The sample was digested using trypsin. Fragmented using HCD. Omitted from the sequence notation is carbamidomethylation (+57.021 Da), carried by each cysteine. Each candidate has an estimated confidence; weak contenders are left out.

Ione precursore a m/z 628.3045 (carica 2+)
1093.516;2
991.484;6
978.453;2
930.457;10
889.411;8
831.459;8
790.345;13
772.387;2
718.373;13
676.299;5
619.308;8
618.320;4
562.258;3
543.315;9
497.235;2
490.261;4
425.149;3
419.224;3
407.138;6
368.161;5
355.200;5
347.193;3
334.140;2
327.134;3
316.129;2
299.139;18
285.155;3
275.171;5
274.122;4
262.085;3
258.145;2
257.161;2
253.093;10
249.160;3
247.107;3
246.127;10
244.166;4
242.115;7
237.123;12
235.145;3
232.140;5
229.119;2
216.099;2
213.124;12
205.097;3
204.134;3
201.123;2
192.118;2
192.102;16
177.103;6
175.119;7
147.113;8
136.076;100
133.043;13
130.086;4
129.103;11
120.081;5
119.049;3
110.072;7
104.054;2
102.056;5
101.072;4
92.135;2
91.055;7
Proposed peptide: YTCIVENTAGK
Confidence: confident, 99%
Modifications: only the fixed ones | Calculated monoisotopic mass: 1254.5914 Da | Precursor mass error: +2.4 ppm | Cleavages seen: 8 of 10 | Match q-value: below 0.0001 | Precursor neutral mass: 1254.594 Da | Residues whose order the peaks leave open: Y1-T2, N7-T8
Fragment assignments:
102.056,Imm-E
129.103,y1-18
130.086,y1-17
133.043,Imm-C(cam)
136.076,Imm-Y
147.113,y1
201.123,internal VE-28
204.134,y2
216.099,internal NT
229.119,internal VE
237.123,a2
246.127,internal CI-28
247.107,b2-18
257.161,y3-18
258.145,y3-17
262.085,internal TC
274.122,internal CI
275.171,y3
407.138,b3-18
425.149,b3
490.261,y5
619.308,y6
718.373,y7
831.459,y8
991.484,y9
Probable second peptide in the scan: GFYVNNSQDGR (2+, m/z 628.79): y1 175.119, b2 205.097, y2 232.140, b3 368.161, y5 562.258, y6 676.299, y7 790.345, y8 889.411